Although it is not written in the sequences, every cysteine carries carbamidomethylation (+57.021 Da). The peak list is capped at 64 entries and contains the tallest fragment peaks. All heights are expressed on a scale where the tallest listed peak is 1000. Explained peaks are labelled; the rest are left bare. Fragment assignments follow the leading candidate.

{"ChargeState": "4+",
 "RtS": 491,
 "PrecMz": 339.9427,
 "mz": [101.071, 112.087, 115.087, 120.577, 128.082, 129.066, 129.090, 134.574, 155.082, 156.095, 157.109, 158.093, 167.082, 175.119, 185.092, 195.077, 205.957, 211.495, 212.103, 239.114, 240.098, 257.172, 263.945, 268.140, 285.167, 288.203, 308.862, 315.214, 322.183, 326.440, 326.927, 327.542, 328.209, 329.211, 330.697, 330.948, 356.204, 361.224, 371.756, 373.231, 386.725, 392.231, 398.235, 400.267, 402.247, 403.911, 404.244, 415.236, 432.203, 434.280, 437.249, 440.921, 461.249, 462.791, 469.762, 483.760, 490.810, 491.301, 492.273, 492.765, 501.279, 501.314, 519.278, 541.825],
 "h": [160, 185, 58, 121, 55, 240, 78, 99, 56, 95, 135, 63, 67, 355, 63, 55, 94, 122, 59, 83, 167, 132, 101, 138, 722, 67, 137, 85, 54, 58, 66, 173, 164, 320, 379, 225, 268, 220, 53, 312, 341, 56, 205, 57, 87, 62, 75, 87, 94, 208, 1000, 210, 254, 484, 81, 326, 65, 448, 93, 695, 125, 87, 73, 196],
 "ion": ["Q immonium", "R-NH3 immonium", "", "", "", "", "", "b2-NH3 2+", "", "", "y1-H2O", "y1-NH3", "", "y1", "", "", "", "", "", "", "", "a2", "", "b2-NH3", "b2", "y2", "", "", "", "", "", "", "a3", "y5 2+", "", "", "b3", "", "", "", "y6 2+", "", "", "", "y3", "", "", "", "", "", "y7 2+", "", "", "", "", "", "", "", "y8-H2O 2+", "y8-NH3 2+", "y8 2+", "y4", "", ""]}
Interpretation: RQAQTDRVNLR (secure)
Modifications: none
Matched intensity: 46%
Cleavages seen: 9 of 10
Measured neutral mass: 1355.742 Da

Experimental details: Source species: Homo sapiens. Recorded for this sample: strain: U2OS; material: cells; method: Q Exactive HF; fraction: F6. How were the ions fragmented? By HCD.